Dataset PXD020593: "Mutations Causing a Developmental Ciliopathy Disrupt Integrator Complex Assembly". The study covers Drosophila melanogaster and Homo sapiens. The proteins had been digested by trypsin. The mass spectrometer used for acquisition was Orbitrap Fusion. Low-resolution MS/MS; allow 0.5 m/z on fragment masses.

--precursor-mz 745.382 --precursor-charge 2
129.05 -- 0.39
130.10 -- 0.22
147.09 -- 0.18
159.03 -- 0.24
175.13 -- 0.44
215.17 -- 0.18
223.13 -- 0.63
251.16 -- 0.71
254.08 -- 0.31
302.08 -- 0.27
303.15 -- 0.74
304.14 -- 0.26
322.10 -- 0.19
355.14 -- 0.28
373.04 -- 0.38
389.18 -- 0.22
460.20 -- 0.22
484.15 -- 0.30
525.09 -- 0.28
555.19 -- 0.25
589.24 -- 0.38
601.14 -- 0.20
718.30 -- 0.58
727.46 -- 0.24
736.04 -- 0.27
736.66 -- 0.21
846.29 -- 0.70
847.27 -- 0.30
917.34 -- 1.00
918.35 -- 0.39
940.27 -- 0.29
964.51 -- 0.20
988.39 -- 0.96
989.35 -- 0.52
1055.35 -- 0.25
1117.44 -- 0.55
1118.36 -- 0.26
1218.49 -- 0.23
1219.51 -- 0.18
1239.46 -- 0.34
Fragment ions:
- y1 +R, 175.13
- y3 +TI, 389.18
- y4 +A, 460.20
- y5 +E, 589.24
- y6 +E, 718.30
- y7 +Q, 846.29
- y8 +A, 917.34
- y9 +A, 988.39
- y10 +E, 1117.44
- y11 +T, 1218.49
- b2 +AS, 159.03
- b4 +LT, 373.04
- b3-H2O, 254.08
- b4-H2O, 355.14
- b5-H2O, 484.15
- b6-H2O, 555.19
- precursor-H2O²⁺, 736.04
- y7 M+1, 847.27
- y8 M+1, 918.35
- y9 M+1, 989.35
- y10 M+1, 1118.36
- y11 M+1, 1219.51
Hits:
1) ASLTEAAQEEATIR	very strong, 99%
Calculated mass: 1488.7420 Da | Neutral mass: 1488.749 Da | Stretches of unproven order: A1-S2, T12-I13